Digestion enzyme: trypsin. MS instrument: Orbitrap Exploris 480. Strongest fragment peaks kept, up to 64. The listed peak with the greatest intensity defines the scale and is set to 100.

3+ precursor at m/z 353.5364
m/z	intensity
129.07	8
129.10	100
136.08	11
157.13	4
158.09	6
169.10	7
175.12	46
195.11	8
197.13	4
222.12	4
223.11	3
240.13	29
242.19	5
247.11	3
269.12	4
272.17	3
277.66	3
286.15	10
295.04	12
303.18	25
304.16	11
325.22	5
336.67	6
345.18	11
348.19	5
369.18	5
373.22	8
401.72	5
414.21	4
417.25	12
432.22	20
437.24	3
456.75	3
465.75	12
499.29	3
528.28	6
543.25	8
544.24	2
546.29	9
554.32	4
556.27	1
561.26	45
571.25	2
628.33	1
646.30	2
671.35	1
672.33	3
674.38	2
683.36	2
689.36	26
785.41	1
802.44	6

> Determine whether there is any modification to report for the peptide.
The answer is no.

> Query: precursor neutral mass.
1057.587 Da, where the mass equals 3 times (m/z − 1.00728).

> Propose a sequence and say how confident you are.
- KGALKEEQR 0.99

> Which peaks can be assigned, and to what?
175.12 = y1 +R, 303.18 = y2 +Q, 432.22 = y3 +E, 561.26 = y4 +E, 689.36 = y5 +K, 345.18 = y5++, 802.44 = y6 +L, 401.72 = y6++, 437.24 = y7++ +A, 465.75 = y8++ +G, 158.09 = y1-NH3, 286.15 = y2-NH3, 414.21 = y3-H2O, 543.25 = y4-H2O, 544.24 = y4-NH3, 671.35 = y5-H2O, 672.33 = y5-NH3, 336.67 = y5-NH3++, 785.41 = y6-NH3, 456.75 = y8-H2O++, 169.10 = b2-NH3, 240.13 = b3-NH3, 129.07 = GA internal, 242.19 = LK internal

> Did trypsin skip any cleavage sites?
2 missed, following K1 and K5.